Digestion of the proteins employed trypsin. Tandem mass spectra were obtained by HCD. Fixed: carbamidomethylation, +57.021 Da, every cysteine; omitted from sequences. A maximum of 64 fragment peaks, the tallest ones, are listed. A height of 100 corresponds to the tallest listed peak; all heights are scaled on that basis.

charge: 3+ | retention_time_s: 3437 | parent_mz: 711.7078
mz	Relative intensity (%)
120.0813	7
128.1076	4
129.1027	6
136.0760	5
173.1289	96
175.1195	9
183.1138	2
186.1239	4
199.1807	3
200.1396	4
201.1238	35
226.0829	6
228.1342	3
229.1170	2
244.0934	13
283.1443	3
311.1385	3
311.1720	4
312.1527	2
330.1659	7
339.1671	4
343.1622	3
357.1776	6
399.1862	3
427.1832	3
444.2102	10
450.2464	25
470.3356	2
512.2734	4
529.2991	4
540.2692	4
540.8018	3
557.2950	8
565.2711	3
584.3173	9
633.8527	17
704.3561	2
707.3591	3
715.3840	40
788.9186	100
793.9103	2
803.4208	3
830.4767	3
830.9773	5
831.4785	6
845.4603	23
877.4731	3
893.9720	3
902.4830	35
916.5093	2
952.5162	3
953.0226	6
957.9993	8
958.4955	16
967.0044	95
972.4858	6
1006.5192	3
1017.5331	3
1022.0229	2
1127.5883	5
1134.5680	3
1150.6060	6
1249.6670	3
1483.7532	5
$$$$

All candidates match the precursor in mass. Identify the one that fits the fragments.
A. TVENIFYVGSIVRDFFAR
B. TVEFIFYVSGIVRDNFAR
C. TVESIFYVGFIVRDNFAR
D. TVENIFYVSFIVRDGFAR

D, that is, TVENIFYVSFIVRDGFAR. Matched b and y fragment ions: 13 for A, 6 for B, 6 for C and 17 for D.

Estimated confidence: 99%
Annotation:
120.0813,imm F
136.0760,imm Y
173.1289,a2
175.1195,y1
183.1138,b2-H2O
200.1396,internal-NI-CO
201.1238,b2
226.0829,internal-EN-H2O
228.1342,internal-NI
229.1170,internal-VE
244.0934,internal-EN
283.1443,y5^2
311.1385,internal-FY
312.1527,b3-H2O
330.1659,b3
339.1671,internal-ENI-H2O
343.1622,internal-VEN
357.1776,internal-ENI
427.1832,b4-NH3
444.2102,b4
450.2464,y4
529.2991,a5
540.2692,b5-NH3
540.8018,y9^2
557.2950,b5
565.2711,y5
584.3173,y10^2
633.8527,y11^2
704.3561,b6
715.3840,y12^2
788.9186,y13^2
803.4208,y7-NH3
845.4603,y14^2
893.9720,y15-NH3^2
902.4830,y15^2
916.5093,y8-NH3
957.9993,y16-H2O^2
958.4955,y16-NH3^2
967.0044,y16^2
1150.6060,y10-NH3
1249.6670,y11-NH3